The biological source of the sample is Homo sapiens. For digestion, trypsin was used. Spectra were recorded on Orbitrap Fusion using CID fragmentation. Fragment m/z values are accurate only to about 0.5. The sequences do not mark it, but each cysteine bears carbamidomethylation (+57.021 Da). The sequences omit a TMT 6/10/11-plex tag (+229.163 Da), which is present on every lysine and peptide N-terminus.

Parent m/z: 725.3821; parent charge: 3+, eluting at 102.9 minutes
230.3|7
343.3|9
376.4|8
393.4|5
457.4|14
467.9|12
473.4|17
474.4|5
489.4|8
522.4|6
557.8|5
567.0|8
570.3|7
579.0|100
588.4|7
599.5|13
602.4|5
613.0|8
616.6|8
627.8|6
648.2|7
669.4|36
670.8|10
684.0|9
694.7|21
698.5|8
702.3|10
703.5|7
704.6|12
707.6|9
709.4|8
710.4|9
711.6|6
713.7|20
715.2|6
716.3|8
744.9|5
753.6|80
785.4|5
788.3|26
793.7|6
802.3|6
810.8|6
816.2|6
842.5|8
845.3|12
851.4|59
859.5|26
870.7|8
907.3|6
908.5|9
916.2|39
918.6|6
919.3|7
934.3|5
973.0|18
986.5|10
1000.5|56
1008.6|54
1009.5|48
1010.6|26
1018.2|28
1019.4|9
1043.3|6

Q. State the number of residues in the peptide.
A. Residue count: 14.

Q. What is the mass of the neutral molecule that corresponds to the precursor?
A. Evaluating 3 × (m/z − 1.00728) gives 2173.124 Da.

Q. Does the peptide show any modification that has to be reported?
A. Modifications to report: none.

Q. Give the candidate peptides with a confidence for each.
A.
  LNPDFSDAKENFYR, 0.99

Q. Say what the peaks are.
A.
599.5  y4
579.0  y7^2 +AKE
753.6  y10^2 +FSD
859.5  y12^2 +PD
916.2  y13^2 +N
343.3  b1 +L
457.4  b2 +N
669.4  b4 +PD
845.3  b11^2
919.3  b12^2 +F
1000.5  b13^2 +Y
710.4  y5-18

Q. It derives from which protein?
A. Protein arginine N-methyltransferase 9 (PRMT9, Q6P2P2), residues 130 to 143.